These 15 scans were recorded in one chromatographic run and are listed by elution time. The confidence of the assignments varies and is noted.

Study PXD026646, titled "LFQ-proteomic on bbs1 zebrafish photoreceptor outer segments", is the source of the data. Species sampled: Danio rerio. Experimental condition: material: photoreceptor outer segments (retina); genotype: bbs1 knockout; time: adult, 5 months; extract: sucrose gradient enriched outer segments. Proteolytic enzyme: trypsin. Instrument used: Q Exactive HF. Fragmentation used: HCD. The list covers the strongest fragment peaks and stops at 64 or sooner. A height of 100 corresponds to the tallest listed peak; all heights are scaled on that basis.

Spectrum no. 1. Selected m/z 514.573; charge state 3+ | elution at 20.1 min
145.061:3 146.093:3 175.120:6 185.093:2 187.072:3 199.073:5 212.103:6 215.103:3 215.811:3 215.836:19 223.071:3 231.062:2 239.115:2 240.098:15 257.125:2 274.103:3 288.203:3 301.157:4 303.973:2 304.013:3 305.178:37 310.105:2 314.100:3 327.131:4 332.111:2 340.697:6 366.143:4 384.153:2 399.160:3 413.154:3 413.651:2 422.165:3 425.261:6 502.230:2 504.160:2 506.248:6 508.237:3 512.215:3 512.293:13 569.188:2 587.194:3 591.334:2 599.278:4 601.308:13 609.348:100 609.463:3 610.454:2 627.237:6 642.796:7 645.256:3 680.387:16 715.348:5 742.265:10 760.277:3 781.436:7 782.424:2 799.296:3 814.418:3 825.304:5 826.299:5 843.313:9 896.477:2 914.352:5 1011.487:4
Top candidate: QQSGEDDTAPSHLR selected as M+1 (confidence 0.99)
Theoretical neutral mass: 1539.6914 Da; Matched intensity: 72%
What each peak is: internal-SG = 145.06; y1 = 175.12; internal-PS = 185.09; internal-GE = 187.07; internal-DD = 231.06; b2-18 = 239.12; b2-17 = 240.10; b2 = 257.13; internal-SGE = 274.10; y2 = 288.20; y5^2 = 305.18; internal-DDT-18 = 314.10; b3-17 = 327.13; internal-DDT = 332.11; y6^2 = 340.70; b4-17 = 384.15; y3 = 425.26; y9^2 = 506.25; p-18^3 = 508.24; b5-18 = 512.22; y4 = 512.29; y5-18 = 591.33; y11^2 = 599.28; y5 = 609.35; b6-18 = 627.24; y12^2 = 642.80; b6 = 645.26; y6 = 680.39; b7-18 = 742.27; b7 = 760.28; y7 = 781.44; b8-18 = 843.31; b9-18 = 914.35; y9 = 1011.49

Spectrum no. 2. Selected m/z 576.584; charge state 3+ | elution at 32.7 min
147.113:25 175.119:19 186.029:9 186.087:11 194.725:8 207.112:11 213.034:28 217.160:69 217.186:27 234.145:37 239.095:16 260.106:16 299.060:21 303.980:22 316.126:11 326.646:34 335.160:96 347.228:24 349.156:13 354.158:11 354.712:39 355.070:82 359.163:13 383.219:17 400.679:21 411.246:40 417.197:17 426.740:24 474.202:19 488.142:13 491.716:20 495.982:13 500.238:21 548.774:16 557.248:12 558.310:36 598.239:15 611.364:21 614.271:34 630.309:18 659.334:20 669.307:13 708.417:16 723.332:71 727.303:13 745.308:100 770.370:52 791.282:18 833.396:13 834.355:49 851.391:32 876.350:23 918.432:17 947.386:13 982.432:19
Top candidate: FSHGQGMMQM[+15.9949]NDLSK selected as M+1 (confidence 0.99)
Theoretical neutral mass: 1725.7273 Da; Matched intensity: 33%
What each peak is: y1 = 147.11; a2 = 207.11; y2 = 234.15; y3 = 347.23; b3-18 = 354.16; y7-18^2 = 417.20; y8^2 = 491.72; b5 = 557.25; b6 = 614.27; y6-64 = 659.33; y6 = 723.33; b7-18 = 727.30; b7 = 745.31; y7 = 851.39; b8 = 876.35; y8-64 = 918.43; y8 = 982.43

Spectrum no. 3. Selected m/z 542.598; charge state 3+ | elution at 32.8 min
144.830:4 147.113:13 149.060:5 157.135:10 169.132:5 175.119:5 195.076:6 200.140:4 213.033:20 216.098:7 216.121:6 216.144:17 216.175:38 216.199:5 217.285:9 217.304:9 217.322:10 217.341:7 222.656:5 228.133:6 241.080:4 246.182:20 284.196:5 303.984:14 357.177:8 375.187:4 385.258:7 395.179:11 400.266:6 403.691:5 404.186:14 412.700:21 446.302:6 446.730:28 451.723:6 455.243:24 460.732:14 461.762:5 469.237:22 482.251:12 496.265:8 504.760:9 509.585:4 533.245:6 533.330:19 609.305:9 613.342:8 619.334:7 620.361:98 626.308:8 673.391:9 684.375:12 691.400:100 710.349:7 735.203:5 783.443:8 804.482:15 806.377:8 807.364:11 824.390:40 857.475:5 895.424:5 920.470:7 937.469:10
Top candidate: EEEM[+15.9949]VAHVANNPIR selected as M+1 (confidence 0.75)
What each peak is: y1 = 175.12; b2-18 = 241.08; y3 = 385.26; y9^2 = 496.27; y5 = 613.34; y11^2 = 619.33; y6 = 684.38; y7 = 783.44

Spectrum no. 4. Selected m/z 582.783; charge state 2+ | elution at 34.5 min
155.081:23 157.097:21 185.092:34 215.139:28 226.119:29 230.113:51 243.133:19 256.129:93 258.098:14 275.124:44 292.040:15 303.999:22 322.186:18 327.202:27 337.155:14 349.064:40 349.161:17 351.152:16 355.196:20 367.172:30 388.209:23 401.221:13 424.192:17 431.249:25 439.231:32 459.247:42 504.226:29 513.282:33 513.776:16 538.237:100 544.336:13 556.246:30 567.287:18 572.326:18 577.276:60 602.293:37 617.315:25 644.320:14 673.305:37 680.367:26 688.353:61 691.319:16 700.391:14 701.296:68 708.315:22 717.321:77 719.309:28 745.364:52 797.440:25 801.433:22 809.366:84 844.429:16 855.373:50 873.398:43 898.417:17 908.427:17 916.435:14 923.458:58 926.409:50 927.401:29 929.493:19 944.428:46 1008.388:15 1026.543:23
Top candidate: SPAVTMPTM[+15.9949]GR selected as M+1 (confidence 0.98)
Theoretical neutral mass: 1162.5475 Da; Matched intensity: 22%
What each peak is: a2 = 157.10; b2 = 185.09; b3 = 256.13; a4 = 327.20; b4 = 355.20; y5 = 577.28; y6-64 = 644.32; y6 = 708.32; y7-64 = 745.36; y7 = 809.37; y8-64 = 844.43; y8 = 908.43

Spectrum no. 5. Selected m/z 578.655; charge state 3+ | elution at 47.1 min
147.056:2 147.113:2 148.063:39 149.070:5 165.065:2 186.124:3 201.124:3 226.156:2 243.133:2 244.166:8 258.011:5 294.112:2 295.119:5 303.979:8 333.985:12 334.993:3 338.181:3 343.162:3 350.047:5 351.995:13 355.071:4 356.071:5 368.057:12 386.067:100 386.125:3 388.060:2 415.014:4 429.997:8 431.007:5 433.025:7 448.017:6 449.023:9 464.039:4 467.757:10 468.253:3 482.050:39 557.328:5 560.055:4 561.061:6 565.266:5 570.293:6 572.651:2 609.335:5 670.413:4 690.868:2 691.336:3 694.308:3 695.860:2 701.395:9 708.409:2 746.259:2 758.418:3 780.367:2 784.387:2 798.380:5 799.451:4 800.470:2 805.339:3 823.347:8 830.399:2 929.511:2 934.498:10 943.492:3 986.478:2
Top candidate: KLVSEIEPEVHEVPK selected as M+1 (confidence 0.75)
What each peak is: y1 = 147.11; y2-18 = 226.16; y2 = 244.17; y8^2 = 467.76; b5 = 557.33; p-17^3 = 572.65; y5 = 609.34; b6 = 670.41; b12^2 = 695.86; y6 = 708.41; b7 = 799.45; y8 = 934.50

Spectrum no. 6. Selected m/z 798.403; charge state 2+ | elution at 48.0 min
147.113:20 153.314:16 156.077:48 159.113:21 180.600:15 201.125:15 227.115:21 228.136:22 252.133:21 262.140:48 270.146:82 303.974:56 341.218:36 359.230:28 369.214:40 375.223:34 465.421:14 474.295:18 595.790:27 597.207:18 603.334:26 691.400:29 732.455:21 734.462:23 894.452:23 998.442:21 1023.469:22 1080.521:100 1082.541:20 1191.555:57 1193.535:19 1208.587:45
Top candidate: LSSVQGEQYEVIDK selected as M+1 (confidence 0.99)
Theoretical neutral mass: 1593.7886 Da; Matched intensity: 55%
What each peak is: y1 = 147.11; b2 = 201.13; internal-VQ = 228.14; y2 = 262.14; b3-18 = 270.15; b4-18 = 369.21; y3 = 375.22; y4 = 474.30; y10-18^2 = 595.79; y5 = 603.33; y7 = 894.45; y9 = 1080.52; y10-17 = 1191.56; y10 = 1208.59

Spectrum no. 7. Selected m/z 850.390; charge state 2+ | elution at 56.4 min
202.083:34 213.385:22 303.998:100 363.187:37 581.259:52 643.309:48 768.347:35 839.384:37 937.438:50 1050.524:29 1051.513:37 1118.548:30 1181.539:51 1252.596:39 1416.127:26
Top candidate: SNTGSAMLEQVAM[+15.9949]TDK selected as M+1 (confidence 0.90)
Theoretical neutral mass: 1697.7600 Da; Matched intensity: 47%
What each peak is: b2 = 202.08; y3 = 363.19; y5 = 581.26; y8 = 937.44; y9 = 1050.52; y10 = 1181.54; y11 = 1252.60

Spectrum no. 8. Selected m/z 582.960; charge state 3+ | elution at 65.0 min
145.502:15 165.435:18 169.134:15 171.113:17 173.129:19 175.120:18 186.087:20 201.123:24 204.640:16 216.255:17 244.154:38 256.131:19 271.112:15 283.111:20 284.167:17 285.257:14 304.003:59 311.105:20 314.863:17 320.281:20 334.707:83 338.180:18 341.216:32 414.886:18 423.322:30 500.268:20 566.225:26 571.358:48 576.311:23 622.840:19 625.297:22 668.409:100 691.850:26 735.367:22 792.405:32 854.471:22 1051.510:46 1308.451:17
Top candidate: M[+15.9949]YPASPVEDAPPVSLR selected as M+2 (confidence 0.90)
Theoretical neutral mass: 1743.8502 Da; Matched intensity: 35%
What each peak is: y1 = 175.12; internal-PAS = 256.13; a2 = 283.11; b2 = 311.11; y6^2 = 334.71; b5 = 566.23; y5 = 571.36; y6 = 668.41; y8 = 854.47

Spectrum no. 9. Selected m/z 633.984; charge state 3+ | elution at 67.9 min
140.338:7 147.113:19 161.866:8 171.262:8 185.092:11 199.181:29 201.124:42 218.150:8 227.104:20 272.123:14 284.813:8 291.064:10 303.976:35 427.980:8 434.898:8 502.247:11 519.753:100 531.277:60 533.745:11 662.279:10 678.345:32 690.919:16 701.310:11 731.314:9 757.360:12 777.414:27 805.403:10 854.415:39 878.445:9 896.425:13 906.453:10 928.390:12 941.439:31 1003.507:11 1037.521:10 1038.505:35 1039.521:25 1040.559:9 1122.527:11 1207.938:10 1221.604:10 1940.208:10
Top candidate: GDVLLHC[+57.0215]TPEVFPESAK selected as M+1 (confidence 0.99)
Theoretical neutral mass: 1897.9244 Da; Matched intensity: 34%
What each peak is: y1 = 147.11; y2-17 = 201.12; y2 = 218.15; b3 = 272.12; y5 = 531.28; y6 = 678.35; y7 = 777.41; y14-18^2 = 805.40; b8 = 896.43; y8 = 906.45; y9 = 1003.51; b10 = 1122.53; b11 = 1221.60

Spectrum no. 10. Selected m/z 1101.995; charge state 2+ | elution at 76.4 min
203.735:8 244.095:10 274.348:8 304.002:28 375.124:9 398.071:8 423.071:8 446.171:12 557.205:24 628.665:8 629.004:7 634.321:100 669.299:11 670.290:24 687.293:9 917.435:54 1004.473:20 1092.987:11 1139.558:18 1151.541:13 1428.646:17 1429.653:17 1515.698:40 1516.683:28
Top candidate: QAMDQISGGYFSPADPDQFK selected as M+1 (confidence 0.90)
Theoretical neutral mass: 2200.9735 Da; Matched intensity: 64%
What each peak is: internal-DQ = 244.10; b4 = 446.17; b5-17 = 557.21; y5 = 634.32; b6-18 = 669.30; b6-17 = 670.29; y8 = 917.44; y9 = 1004.47; p-17^2 = 1092.99; y10 = 1151.54; y13 = 1428.65; y13 iso1 = 1429.65

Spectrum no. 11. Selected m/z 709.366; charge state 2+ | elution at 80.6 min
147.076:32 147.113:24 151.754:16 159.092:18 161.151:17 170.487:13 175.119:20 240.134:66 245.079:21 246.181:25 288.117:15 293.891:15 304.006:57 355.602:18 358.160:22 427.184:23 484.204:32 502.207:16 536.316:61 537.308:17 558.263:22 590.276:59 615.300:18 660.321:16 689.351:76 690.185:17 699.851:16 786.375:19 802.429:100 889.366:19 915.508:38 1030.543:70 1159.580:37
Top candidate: GSLEDLLVNDDVK selected as M+1 (confidence 0.99)
Theoretical neutral mass: 1415.7144 Da; Matched intensity: 58%
What each peak is: y1 = 147.11; b3-18 = 240.13; y2 = 246.18; internal-LED = 358.16; b5-18 = 484.20; b5 = 502.21; y5 = 590.28; b6 = 615.30; y6 = 689.35; p-18^2 = 699.85; y7 = 802.43; y8 = 915.51; y9 = 1030.54; y10 = 1159.58

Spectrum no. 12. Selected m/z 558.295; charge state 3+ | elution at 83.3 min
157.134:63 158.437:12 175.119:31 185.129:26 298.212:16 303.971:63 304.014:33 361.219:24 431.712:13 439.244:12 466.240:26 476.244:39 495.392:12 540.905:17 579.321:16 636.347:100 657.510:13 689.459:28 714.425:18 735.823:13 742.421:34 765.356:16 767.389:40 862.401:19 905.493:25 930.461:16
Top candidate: LLRDPFYMGLYQR selected as M+1 (confidence 0.99)
Theoretical neutral mass: 1670.8603 Da; Matched intensity: 42%
What each peak is: y1 = 175.12; y3 = 466.24; y4 = 579.32; y5 = 636.35; a6 = 714.43; b6 = 742.42; y6 = 767.39; b7 = 905.49; y7 = 930.46

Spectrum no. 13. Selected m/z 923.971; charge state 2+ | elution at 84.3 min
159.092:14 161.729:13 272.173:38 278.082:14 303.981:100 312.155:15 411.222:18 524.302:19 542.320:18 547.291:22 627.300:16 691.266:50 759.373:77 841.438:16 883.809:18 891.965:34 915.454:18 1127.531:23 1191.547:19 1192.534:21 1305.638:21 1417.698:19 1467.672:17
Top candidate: ELSVLLGM[+15.9949]LDPDERDK selected as M+1 (confidence 0.90)
Theoretical neutral mass: 1844.9190 Da; Matched intensity: 22%
What each peak is: b5 = 542.32; y4 = 547.29; y6 = 759.37; y10 = 1191.55

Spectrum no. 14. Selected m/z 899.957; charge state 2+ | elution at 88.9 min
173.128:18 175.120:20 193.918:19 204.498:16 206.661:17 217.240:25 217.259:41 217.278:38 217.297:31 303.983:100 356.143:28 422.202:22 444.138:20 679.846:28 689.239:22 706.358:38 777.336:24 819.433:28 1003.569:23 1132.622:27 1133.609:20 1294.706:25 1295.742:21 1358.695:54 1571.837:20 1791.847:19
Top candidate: EPVNPEEALLGM[+15.9949]DLVR selected as M+1 (confidence 0.90)
Theoretical neutral mass: 1796.8979 Da; Matched intensity: 42%
What each peak is: y1 = 175.12; b4-18 = 422.20; y12^2 = 679.85; y6 = 706.36; b7-18 = 777.34; y7 = 819.43; y9 = 1003.57; y10 = 1132.62; y12-64 = 1294.71; y12 = 1358.70; y14 = 1571.84

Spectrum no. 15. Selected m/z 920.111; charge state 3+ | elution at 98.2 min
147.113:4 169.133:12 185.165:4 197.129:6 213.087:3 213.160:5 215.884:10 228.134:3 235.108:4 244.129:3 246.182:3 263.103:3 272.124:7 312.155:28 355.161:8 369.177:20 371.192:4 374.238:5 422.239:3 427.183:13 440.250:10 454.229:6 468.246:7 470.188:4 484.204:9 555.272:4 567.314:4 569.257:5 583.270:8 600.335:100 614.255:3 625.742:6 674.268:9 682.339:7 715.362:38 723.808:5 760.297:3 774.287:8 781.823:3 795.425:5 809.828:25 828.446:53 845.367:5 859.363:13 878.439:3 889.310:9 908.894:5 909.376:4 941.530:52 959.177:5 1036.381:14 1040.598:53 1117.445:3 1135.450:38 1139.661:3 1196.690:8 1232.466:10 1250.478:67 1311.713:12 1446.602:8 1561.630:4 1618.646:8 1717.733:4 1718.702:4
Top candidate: DFVDHC[+57.0215]DFVDPVDGVVLIDPEQVK selected as M+1 (confidence 0.99)
Theoretical neutral mass: 2756.3003 Da; Matched intensity: 88%
What each peak is: y1 = 147.11; internal-PV-28 = 169.13; internal-VL-28 = 185.17; internal-PV = 197.13; internal-DP = 213.09; internal-VL = 213.16; internal-QV = 228.13; a2 = 235.11; y2 = 246.18; b2 = 263.10; internal-VDG = 272.12; internal-VDP = 312.16; internal-PEQ = 355.16; internal-PVDG = 369.18; internal-VDGV = 371.19; y3 = 374.24; internal-DPVD = 427.18; internal-PEQV = 454.23; internal-PVDGV = 468.25; internal-DPEQ = 470.19; internal-PVDGVV = 567.31; y5 = 600.34; b5 = 614.26; b10^2 = 625.74; b11^2 = 674.27; y6 = 715.36; b12^2 = 723.81; b6 = 774.29; b14^2 = 809.83; y7 = 828.45; b15^2 = 859.36; b7 = 889.31; b16^2 = 908.89; y8 = 941.53; b8 = 1036.38; y9 = 1040.60; b9-18 = 1117.45; b9 = 1135.45; y10 = 1139.66; y11 = 1196.69; b10-18 = 1232.47; b10 = 1250.48; y12 = 1311.71; b12 = 1446.60; b13 = 1561.63; b14 = 1618.65